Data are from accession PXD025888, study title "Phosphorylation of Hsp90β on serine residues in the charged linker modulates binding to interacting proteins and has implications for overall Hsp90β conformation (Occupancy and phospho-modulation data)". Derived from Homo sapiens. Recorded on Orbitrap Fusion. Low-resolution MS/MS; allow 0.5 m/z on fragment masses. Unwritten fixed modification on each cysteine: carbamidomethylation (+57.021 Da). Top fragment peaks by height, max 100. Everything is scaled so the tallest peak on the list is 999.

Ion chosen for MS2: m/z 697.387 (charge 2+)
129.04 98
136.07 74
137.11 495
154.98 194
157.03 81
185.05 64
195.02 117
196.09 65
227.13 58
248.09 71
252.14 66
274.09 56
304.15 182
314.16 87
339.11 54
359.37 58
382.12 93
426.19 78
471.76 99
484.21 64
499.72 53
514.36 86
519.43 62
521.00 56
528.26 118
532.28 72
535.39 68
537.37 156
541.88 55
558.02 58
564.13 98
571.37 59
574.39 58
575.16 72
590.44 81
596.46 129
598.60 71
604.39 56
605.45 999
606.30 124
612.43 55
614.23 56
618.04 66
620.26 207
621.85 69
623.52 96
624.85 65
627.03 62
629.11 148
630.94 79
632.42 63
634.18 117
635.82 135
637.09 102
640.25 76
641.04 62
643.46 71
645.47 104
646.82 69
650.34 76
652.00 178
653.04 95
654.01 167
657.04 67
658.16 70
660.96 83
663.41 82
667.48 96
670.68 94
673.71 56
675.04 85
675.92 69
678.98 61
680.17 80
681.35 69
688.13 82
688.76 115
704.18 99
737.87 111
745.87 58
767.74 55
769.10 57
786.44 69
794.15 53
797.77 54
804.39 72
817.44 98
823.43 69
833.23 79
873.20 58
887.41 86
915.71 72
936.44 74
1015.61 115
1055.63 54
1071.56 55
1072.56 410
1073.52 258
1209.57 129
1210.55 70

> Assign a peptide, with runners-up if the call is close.
SPHGQTR[+10.0083]PPASLK[+8.0142]
Confidence in the match: 0.99

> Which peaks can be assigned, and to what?
- y1, 154.98
- y4, 426.19
- y6, 620.26
- y7, 786.44
- y8, 887.41
- y9, 1015.61
- y10, 1072.56
- y11, 1209.57
- y11++, 605.45
- y12++, 654.01
- b2, 185.05
- y1-H2O, 137.11
- a2, 157.03
- prec-H2O++, 688.13
- y10 isotope, 1073.52
- y11 isotope, 1210.55

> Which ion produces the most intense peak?
Peak m/z 605.45 -> y11++: the last 11 residues (HGQTRPPASLK), charge 2+.

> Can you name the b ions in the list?
b2.